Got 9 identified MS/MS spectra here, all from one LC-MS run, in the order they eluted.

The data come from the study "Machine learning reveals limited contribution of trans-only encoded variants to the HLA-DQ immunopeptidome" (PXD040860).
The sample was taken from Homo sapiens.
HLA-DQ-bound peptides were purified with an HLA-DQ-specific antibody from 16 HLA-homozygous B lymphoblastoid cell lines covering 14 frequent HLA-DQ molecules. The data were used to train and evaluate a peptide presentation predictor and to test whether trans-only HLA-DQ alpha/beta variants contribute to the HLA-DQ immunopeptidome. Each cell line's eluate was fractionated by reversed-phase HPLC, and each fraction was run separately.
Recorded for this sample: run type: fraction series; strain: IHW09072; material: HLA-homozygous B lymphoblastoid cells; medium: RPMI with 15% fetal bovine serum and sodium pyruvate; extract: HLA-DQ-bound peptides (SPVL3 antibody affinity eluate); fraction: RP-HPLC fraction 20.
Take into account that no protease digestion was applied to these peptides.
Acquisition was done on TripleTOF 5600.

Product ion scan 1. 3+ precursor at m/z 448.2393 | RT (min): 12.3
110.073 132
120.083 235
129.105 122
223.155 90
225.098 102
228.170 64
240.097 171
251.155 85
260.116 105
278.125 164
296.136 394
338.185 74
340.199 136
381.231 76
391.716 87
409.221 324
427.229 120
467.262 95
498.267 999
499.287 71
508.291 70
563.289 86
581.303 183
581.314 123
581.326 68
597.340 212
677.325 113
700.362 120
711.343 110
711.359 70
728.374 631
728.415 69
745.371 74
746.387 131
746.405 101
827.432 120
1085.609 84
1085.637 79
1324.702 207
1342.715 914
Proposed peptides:
  EQVKNFVASHIA (90%)
Elemental formula: C60H95N17O18; Cleavages seen: 5 of 11; Measured neutral mass: 1341.696 Da; Residues the ladder does not order: E1-Q2, V3-F6, H10-A12
Matched peaks: [(340.20, "y3"), (427.23, "y4"), (498.27, "y5"), (597.34, "y6"), (1085.61, "y10"), (746.39, "b6"), (409.22, "y4-H2O"), (240.10, "b2-H2O"), (467.26, "b4-H2O"), (581.30, "b5-H2O"), (728.37, "b6-H2O"), (827.43, "b7-H2O"), (1342.72, "precursor"), (223.16, "int(HI-CO)"), (225.10, "int(SH)"), (228.17, "int(VK)"), (251.16, "int(HI)"), (278.13, "int(ASH-H2O)"), (296.14, "int(ASH)"), (338.19, "int(SHI)"), (110.07, "H immonium"), (120.08, "F immonium")]

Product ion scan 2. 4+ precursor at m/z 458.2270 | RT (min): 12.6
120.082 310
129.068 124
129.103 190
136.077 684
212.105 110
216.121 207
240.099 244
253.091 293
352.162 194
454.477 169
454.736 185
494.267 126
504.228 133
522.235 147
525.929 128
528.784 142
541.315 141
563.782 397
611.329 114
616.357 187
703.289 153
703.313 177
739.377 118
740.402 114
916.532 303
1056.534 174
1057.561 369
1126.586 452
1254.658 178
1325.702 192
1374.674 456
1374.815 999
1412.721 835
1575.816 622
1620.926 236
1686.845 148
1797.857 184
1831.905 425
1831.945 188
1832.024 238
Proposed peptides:
  DHVSTYAAFVQTHRPT (90%)
Elemental formula: C81H120N24O25; Cleavages seen: 6 of 15; Measured neutral mass: 1828.879 Da; Residues the ladder does not order: D1-H2, S4-Y6, A8-V10, T12-T16
Matched peaks: [(611.33, "y5"), (739.38, "y6"), (1056.53, "y9"), (528.78, "y9 2+"), (253.09, "b2"), (352.16, "b3"), (703.31, "b6"), (1374.67, "y12-NH3"), (522.24, "b5-H2O"), (120.08, "F immonium"), (136.08, "Y immonium")]

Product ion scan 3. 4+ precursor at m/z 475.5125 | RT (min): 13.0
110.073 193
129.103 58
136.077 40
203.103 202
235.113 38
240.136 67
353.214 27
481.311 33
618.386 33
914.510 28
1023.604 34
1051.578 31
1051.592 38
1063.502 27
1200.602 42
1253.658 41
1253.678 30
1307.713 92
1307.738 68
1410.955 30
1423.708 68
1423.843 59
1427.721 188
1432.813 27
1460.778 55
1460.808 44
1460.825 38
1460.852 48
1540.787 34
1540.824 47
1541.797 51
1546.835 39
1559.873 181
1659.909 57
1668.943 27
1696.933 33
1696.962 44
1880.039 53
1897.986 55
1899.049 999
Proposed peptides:
  (-17.03)-QKIGVHAFQQRLAVHPS (90%)
Elemental formula: C86H135N27O22; Cleavages seen: 6 of 16; Measured neutral mass: 1898.021 Da; Residues the ladder does not order: Q1-K2, G4-H6, A7-A13, P16-S17
Matched peaks: [(203.10, "y2"), (1253.68, "y11"), (1546.84, "y14"), (1659.91, "y15"), (240.14, "b2"), (353.21, "b3"), (1460.81, "b13"), (1559.87, "b14"), (1696.93, "b15"), (1432.81, "a13"), (1668.94, "a15"), (1899.05, "precursor"), (110.07, "H immonium")]

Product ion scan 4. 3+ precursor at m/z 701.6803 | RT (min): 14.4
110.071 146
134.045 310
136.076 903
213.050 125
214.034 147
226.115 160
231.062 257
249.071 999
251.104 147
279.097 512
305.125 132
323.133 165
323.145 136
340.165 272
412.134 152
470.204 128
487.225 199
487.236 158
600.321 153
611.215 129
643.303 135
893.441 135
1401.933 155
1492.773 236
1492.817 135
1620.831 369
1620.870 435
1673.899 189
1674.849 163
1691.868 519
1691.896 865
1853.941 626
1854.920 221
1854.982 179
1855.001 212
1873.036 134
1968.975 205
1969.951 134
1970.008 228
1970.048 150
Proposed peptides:
  NPQFIKATIVHQDQAYDD (90%)
Elemental formula: C93H139N25O31; Cleavages seen: 8 of 17; Measured neutral mass: 2102.019 Da; Residues the ladder does not order: N1-Q3, K6-D13
Matched peaks: [(134.05, "y1"), (249.07, "y2"), (412.13, "y3"), (611.22, "y5"), (340.17, "b3"), (487.23, "b4"), (600.32, "b5"), (1492.77, "b13"), (1620.83, "b14"), (1691.90, "b15"), (1854.92, "b16"), (1969.95, "b17"), (231.06, "y2-H2O"), (323.13, "b3-NH3"), (470.20, "b4-NH3"), (1673.90, "b15-H2O"), (1674.85, "b15-NH3"), (226.12, "int(PQ)"), (251.10, "int(YD-CO)"), (279.10, "int(YD)"), (110.07, "H immonium"), (136.08, "Y immonium")]

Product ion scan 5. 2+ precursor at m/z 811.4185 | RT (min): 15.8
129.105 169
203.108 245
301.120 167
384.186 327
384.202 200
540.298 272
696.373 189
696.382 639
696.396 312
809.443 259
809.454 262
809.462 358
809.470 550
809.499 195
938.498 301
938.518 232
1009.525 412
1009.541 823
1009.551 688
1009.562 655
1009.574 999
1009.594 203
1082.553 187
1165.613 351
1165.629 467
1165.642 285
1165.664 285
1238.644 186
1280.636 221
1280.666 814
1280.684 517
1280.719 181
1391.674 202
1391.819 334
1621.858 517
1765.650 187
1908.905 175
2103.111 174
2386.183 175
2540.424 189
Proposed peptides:
  GVGQDGVAELGVRPGGGP (90%)
Elemental formula: C68H112N22O24; Cleavages seen: 8 of 17; Measured neutral mass: 1620.822 Da; Residues the ladder does not order: G1-Q4, G6-V7, G11-V12, P14-P18
Matched peaks: [(384.19, "y5"), (540.30, "y6"), (696.38, "y8"), (809.46, "y9"), (938.50, "y10"), (1009.54, "y11"), (1165.63, "y13"), (1280.67, "y14"), (1082.55, "b12"), (1238.64, "b13"), (1391.67, "y15-NH3"), (129.11, "a2")]

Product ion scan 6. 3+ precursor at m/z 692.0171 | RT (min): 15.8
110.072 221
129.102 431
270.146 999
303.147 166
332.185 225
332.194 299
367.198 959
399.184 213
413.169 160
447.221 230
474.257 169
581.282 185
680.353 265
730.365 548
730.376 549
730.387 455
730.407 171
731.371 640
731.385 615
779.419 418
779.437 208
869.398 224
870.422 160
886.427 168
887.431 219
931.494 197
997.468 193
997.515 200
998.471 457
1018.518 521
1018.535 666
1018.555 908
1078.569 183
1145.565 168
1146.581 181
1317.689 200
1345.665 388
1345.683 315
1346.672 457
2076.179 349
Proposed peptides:
  (-17.03)-QSVDYRHKFSLPSVDGQK (90%)
Elemental formula: C92H140N26O29; Cleavages seen: 5 of 17; Measured neutral mass: 2073.029 Da; Residues the ladder does not order: Q1-D4, Y5-H7, K8-L11, P12-V14, G16-K18
Matched peaks: [(332.19, "y3"), (447.22, "y4"), (730.38, "y7"), (413.17, "b4"), (869.40, "b7"), (129.10, "y1-H2O"), (270.15, "a3"), (399.18, "int(PSVD)"), (110.07, "H immonium")]

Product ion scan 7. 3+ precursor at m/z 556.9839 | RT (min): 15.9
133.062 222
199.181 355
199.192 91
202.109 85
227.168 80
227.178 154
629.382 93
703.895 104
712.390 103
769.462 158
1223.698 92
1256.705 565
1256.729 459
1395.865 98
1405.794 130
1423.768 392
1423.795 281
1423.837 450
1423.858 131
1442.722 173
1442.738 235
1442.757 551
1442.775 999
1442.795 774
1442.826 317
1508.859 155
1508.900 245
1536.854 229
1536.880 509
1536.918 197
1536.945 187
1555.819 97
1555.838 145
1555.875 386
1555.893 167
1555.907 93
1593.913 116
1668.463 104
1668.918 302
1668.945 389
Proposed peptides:
  IIADVRAAREQISIGG (90%)
Elemental formula: C71H125N23O23; Cleavages seen: 7 of 15; Measured neutral mass: 1667.930 Da; Residues the ladder does not order: A3-D4, V5-Q11, I12-S13
Matched peaks: [(133.06, "y2"), (1256.71, "y12"), (1442.78, "y14"), (1555.84, "y15"), (227.18, "b2"), (1223.70, "b11"), (1423.80, "b13"), (712.39, "b13 2+"), (1536.88, "b14"), (1593.91, "b15"), (1405.79, "b13-H2O"), (703.90, "b13-NH3 2+"), (199.18, "a2"), (1508.90, "a14"), (1668.95, "precursor")]

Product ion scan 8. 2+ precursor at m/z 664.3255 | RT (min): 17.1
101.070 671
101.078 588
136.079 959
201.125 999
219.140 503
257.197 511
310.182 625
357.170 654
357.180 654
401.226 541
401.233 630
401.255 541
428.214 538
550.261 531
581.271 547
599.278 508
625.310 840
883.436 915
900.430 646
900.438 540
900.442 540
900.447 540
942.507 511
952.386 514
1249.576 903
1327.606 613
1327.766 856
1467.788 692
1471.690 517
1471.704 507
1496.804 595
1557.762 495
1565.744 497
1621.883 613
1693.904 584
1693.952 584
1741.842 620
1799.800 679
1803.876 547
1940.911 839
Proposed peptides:
  DLQAFQGHGAGNL (90%)
Elemental formula: C57H86N18O19; Cleavages seen: 4 of 12; Measured neutral mass: 1326.636 Da; Residues the ladder does not order: D1-L2, F5-Q6, G7-L13
Matched peaks: [(625.31, "y7"), (900.43, "y9"), (550.26, "y11 2+"), (357.18, "b3"), (428.21, "b4"), (883.44, "y9-NH3"), (201.13, "a2"), (101.07, "Q immonium")]

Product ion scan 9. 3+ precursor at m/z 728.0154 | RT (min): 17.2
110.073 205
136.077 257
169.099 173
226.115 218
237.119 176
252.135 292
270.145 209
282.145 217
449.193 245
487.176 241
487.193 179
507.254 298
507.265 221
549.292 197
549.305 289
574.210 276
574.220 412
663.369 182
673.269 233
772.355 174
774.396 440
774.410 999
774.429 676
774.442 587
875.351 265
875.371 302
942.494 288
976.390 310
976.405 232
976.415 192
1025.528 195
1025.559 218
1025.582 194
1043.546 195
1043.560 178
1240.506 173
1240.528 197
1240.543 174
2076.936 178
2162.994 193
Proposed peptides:
  VPAPPSPQPATYTCVVSHEDS (99%)
Elemental formula: C95H144N24O33S; Cleavages seen: 11 of 20; Measured neutral mass: 2181.024 Da; Residues the ladder does not order: V1-S6, P7-Q8, P9-A10, H18-D20
Matched peaks: [(487.18, "y4"), (574.21, "y5"), (673.27, "y6"), (772.36, "y7"), (875.35, "y8"), (976.41, "y9"), (1240.51, "y11"), (549.31, "b6"), (774.41, "b8"), (942.49, "b10"), (1043.55, "b11"), (2076.94, "b20"), (1025.53, "b11-H2O"), (252.14, "int(PAT-H2O)"), (270.15, "int(PAT)"), (282.15, "int(PPS)"), (507.25, "int(PPSPQ)"), (110.07, "H immonium"), (136.08, "Y immonium")]